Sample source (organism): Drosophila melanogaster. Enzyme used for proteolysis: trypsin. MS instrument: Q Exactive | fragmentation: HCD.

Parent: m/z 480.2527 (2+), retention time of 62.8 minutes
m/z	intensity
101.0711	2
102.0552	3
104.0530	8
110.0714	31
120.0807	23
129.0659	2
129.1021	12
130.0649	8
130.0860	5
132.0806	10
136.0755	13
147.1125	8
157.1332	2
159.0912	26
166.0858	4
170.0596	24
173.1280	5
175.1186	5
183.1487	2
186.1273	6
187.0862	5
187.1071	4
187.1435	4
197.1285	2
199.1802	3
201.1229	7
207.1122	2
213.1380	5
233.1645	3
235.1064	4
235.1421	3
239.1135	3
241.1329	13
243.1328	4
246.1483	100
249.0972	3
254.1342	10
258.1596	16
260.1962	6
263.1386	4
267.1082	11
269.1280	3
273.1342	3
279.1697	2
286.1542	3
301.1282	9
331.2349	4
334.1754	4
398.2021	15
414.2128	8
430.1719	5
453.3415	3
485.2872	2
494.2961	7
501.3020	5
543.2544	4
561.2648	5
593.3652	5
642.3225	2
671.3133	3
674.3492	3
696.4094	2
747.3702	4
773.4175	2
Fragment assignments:
110.07 Imm-H
159.09 Imm-W
258.16 a2
398.20 y3
136.08 Imm-Y
414.21 internal IYH
561.26 y4
430.17 internal YHE
543.25 y4-H2O
243.13 y2-H2O
102.06 Imm-E
674.35 y5
286.15 b2
773.42 y6
Matches:
1. WVIYHEL, 55%
2. WVLYHEL, 20%
The I/L forms fit the peaks equally well.